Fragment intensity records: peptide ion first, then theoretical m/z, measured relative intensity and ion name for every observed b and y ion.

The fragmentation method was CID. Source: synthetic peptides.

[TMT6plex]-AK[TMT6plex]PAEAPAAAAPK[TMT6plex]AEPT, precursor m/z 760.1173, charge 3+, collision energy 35
329.7362; 3.4 "b2++"
413.7812; 3.4 "b4++"
436.2580; 3.4 "y6++"
471.7765; 1.7 "y7++"
478.3025; 33.9 "b5++"
513.8210; 23.7 "b6++"
562.3474; 8.5 "b7++"
597.8660; 25.4 "b8++"
626.8586; 6.8 "y11++"
633.3845; 61.1 "b9++"
658.4652; 5.1 "b2"
668.9031; 54.3 "b10++"
704.4216; 100.0 "b11++"
726.8984; 8.5 "y13++"
871.5087; 66.1 "y6"
931.5770; 1.7 "b13++"
942.5458; 18.6 "y7"
955.5977; 6.8 "b5"
967.0955; 6.8 "b14++"
989.5723; 1.7 "y16++"
1013.5829; 13.6 "y8"
1026.6348; 16.9 "b6"
1031.6168; 28.8 "b15++"
1084.6200; 6.8 "y9"
1155.6571; 1.7 "y10"
1252.7098; 8.5 "y11"
1323.7469; 3.4 "y12"
1336.7990; 1.7 "b10"
1407.8361; 3.4 "b11"

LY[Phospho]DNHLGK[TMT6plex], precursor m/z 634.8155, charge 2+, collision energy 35
342.2237; 5.0 "y4++"
357.1210; 5.0 "b2"
376.2757; 12.0 "y1"
399.2452; 8.0 "y5++"
433.2972; 100.0 "y2"
447.1813; 2.0 "b7++"
456.7587; 12.0 "y6++"
472.1479; 10.0 "b3"
546.3813; 54.0 "y3"
578.2735; 10.0 "y7++"
586.1909; 46.0 "b4"
683.4402; 18.0 "y4"
723.2498; 34.0 "b5"
797.4831; 9.0 "y5"
836.3339; 45.0 "b6"
893.3553; 8.0 "b7"
912.5101; 4.0 "y6"

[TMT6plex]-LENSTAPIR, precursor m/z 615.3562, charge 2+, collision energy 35
175.1190; 8.0 "y1"
228.6501; 3.0 "y4++"
343.2543; 22.0 "b1"
385.2558; 14.0 "y3"
444.2327; 7.0 "y8++"
456.2929; 13.0 "y4"
472.2969; 41.0 "b2"
557.3406; 9.0 "y5"
586.3398; 15.0 "b3"
644.3726; 13.0 "y6"
673.3718; 13.0 "b4"
758.4155; 45.0 "y7"
774.4195; 32.0 "b5"
845.4566; 100.0 "b6"
887.4581; 45.0 "y8"
942.5094; 6.0 "b7"
1055.5934; 38.0 "b8"

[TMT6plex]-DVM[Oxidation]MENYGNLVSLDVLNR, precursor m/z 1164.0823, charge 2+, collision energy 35
345.1971; 19.7 "b1"
402.2459; 8.2 "y3"
444.2656; 24.6 "b2"
501.3144; 100.0 "y4"
591.3010; 4.9 "b3"
616.3413; 24.6 "y5"
722.3414; 8.2 "b4"
729.4254; 14.8 "y6"
816.4574; 90.2 "y7"
851.3840; 18.0 "b5"
915.5258; 39.4 "y8"
965.4269; 19.7 "b6"
1028.6099; 24.6 "y9"
1128.4904; 14.8 "b7"
1142.6528; 11.5 "y10"
1185.5117; 6.6 "b8"
1199.6743; 67.2 "y11"
1299.5547; 14.8 "b9"
1362.7375; 39.4 "y12"
1412.6388; 26.2 "b10"
1476.7805; 60.6 "y13"
1511.7072; 42.6 "b11"
1598.7391; 6.6 "b12"
1605.8231; 24.6 "y14"
1711.8232; 4.9 "b13"
1736.8636; 11.5 "y15"
1826.8502; 37.7 "b14"
1883.8990; 9.8 "y16"
1925.9186; 6.6 "b15"
1982.9674; 11.5 "y17"

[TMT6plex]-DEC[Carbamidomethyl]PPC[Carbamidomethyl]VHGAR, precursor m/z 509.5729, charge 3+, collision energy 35
175.1190; 11.0 "y1"
220.6219; 6.0 "y4++"
246.1561; 3.0 "y2"
270.1561; 5.0 "y5++"
303.1775; 25.0 "y3"
345.1971; 14.0 "b1"
350.1714; 1.0 "y6++"
398.6978; 10.0 "y7++"
440.2365; 63.0 "y4"
447.2242; 94.0 "y8++"
474.2397; 35.0 "b2"
527.2395; 15.0 "y9++"
539.3049; 30.0 "y5"
591.7608; 12.0 "y10++"
612.7706; 15.0 "b8++"
634.2704; 100.0 "b3"
641.2813; 7.0 "b9++"
676.7999; 11.0 "b10++"
699.3355; 23.0 "y6"
731.3232; 5.0 "b4"
796.3882; 32.0 "y7"
893.4410; 4.0 "y8"
988.4066; 5.0 "b6"
1087.4750; 5.0 "b7"